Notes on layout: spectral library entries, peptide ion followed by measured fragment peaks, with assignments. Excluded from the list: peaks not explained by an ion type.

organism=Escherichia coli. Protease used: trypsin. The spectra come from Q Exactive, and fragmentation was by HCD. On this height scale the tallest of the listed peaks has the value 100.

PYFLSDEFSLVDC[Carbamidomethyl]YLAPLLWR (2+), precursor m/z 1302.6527
183.1478 -> I=6 [internal-PL-CO], 201.1230 -> I=10 [internal-LS], 211.1439 -> I=12 [internal-PL], 233.1281 -> I=74 [a2+], 261.1233 -> I=100 [b2+],
282.1819 -> I=7 [internal-LAP], 283.1427 -> I=8 [internal-YF-CO], 311.1384 -> I=10 [internal-YF], 324.2281 -> I=8 [internal-PLL], 332.1060 -> I=7 [internal-SDE],
361.1954 -> I=14 [y2+], 380.1992 -> I=9 [a3+], 408.1912 -> I=83 [b3+], 457.2547 -> I=8 [y3-NH3+], 474.2821 -> I=9 [y3+],
521.2779 -> I=11 [b4+], 590.3016 -> I=8 [b5-H2O+], 608.3077 -> I=11 [b5+], 667.3985 -> I=11 [y5-NH3+], 684.4207 -> I=73 [y5+],
705.3154 -> I=9 [b6-H2O+], 723.3325 -> I=13 [b6+], 755.4582 -> I=41 [y6+], 852.3735 -> I=8 [b7+], 868.5426 -> I=15 [y7+],
999.4494 -> I=7 [b8+], 1031.6025 -> I=11 [y8+], 1191.6357 -> I=54 [y9+], 1306.6505 -> I=52 [y10+], 1405.7307 -> I=46 [y11+],
1518.8130 -> I=23 [y12+], 1605.8458 -> I=45 [y13+], 1752.9031 -> I=39 [y14+], 1881.9376 -> I=18 [y15+], 1996.9830 -> I=15 [y16+],
2197.0740 -> I=11 [y18+]
Conf.: confident